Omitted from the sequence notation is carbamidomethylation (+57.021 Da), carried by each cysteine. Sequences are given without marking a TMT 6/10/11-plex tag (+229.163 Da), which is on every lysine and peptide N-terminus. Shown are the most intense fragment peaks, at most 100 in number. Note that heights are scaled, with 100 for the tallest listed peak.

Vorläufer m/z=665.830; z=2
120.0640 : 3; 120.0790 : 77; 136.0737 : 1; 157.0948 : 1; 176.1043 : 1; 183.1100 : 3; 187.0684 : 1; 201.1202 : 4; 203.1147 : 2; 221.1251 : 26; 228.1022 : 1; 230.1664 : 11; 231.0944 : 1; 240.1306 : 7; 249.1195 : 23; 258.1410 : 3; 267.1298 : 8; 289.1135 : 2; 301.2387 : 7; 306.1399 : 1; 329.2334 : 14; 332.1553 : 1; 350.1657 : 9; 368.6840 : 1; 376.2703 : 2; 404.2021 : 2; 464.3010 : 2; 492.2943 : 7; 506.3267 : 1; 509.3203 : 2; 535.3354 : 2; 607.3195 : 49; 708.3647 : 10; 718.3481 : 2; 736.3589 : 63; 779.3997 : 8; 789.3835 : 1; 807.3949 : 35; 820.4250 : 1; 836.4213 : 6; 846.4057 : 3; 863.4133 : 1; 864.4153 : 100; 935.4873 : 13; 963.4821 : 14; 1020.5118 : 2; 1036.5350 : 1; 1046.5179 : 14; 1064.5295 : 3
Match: VYN(+0.98)EAGVTFT
How sure: 0.99
Lower-ranked matches: nothing close
Modified residues: deamidation on N3
Molecular formula: C58[13C]4H92N11[15N]O20
Cleavages seen: 9 of 9
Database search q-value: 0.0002
Protein: Glutamate dehydrogenase 1, mitochondrial (Glud1, P26443)
Position in protein: 549-558
Organism: Mus musculus
Fragment assignments: {"b6": 864.4153, "Imm-F": 120.0790, "b4": 736.3589, "b3": 607.3195, "b5": 807.3949, "y2-H2O": 249.1195, "b8-H2O": 1046.5179, "b1": 329.2334, "b7": 963.4821, "a7": 935.4873, "cleaved tag": 230.1664, "a4": 708.3647, "y3-H2O": 350.1657, "a5": 779.3997, "y2": 267.1298, "b2": 492.2943, "int(GVT-H2O)": 240.1306, "a1": 301.2387, "a6": 836.4213, "int(VT)": 201.1202, "b6-H2O": 846.4057, "int(GVT)": 258.1410, "int(VT-H2O)": 183.1100, "y1": 120.0640, "b8": 1064.5295, "b4-H2O": 718.3481, "a2": 464.3010, "Imm-Y": 136.0737, "b5-H2O": 789.3835, "int(GV)": 157.0948, "a8": 1036.5350}

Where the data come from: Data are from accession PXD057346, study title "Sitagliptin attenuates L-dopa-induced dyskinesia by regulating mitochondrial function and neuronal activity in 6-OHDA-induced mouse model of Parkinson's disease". Sample species: Mus musculus. Sample conditions: run type: fraction series; material: striatum; mixed conditions: vehicle + L-dopa and sitagliptin + L-dopa; fraction: fraction 05. The proteins had been digested by trypsin. Instrument: Orbitrap Exploris 240 (fragmentation by HCD).